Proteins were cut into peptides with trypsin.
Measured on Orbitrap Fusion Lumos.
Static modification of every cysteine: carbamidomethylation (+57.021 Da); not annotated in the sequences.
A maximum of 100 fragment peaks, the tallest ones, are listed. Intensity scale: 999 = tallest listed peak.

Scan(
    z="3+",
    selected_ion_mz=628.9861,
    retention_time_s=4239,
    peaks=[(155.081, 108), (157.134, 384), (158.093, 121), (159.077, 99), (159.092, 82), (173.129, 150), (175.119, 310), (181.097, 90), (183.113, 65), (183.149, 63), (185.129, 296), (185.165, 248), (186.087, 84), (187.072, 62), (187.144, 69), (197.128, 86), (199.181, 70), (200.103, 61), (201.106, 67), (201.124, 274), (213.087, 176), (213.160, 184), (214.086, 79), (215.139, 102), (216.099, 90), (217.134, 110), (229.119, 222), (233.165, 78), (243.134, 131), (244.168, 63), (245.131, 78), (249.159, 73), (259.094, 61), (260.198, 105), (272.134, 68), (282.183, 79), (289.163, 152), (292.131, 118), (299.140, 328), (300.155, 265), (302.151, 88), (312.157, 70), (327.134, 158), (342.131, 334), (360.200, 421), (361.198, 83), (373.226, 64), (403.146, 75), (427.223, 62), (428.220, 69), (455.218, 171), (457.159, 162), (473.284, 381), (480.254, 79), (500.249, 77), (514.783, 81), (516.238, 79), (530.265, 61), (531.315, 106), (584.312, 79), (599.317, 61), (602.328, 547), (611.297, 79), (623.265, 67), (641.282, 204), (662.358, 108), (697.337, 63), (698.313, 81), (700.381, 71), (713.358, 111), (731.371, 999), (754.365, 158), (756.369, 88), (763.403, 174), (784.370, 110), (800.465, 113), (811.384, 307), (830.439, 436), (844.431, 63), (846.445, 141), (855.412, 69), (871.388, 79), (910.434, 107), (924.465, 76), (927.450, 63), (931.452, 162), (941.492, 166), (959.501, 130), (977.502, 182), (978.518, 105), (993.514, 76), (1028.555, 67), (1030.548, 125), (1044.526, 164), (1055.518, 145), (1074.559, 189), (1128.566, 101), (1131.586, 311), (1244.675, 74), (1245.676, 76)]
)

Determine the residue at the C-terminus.
The residue is arginine (R).

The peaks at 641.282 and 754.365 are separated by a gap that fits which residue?
They sit 113.083 apart, and that matches leucine or isoleucine (L/I) (residue mass 113.084).

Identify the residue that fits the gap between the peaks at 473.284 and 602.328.
The residue mass of glutamate (E) is 129.043, which matches the gap of 129.044.

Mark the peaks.
y1 +R 175.12, y2 +N 289.16, y3 +A 360.20, y4 +L 473.28, y5 +E 602.33, y6 +E 731.37, y7 +V 830.44, y8 +F 977.50, y9 +P 1074.56, y10 +G 1131.59, y11 +I 1244.68, b2 +AL 185.13, b3 +D 300.16, b6 +PN[+0.9840]E 641.28, b7 +I 754.37, b8 +G 811.38, b10 +PF 1055.52, y1-NH3 158.09, y2-NH3 272.13, y5-H2O 584.31, y6-H2O 713.36, y8-H2O 959.50, y8-H2O^2+ 480.25, b6-H2O 623.27, a2 157.13, int(GP) 155.08, int(AN) 186.09, int(LD-CO) 201.12, int(DP) 213.09, int(EI-CO) 215.14, int(PF-CO) 217.13, int(LD) 229.12, int(EI) 243.13, int(PF) 245.13, int(EE) 259.09, int(GPF) 302.15, int(PN[+0.9840]E) 342.13, int(PN[+0.9840]EI) 455.22, int(DPN[+0.9840]E) 457.16, y11 iso1 1245.68

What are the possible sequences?
ALDPN[+0.9840]EIGPFVEELANR
How sure: high, 95%
Also possible: none in contention

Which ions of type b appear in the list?
b2, b3, b6, b7, b8 and b10.

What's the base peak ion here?
Identity of m/z 731.371: y6 - the last 6 residues (EELANR), charge 1+.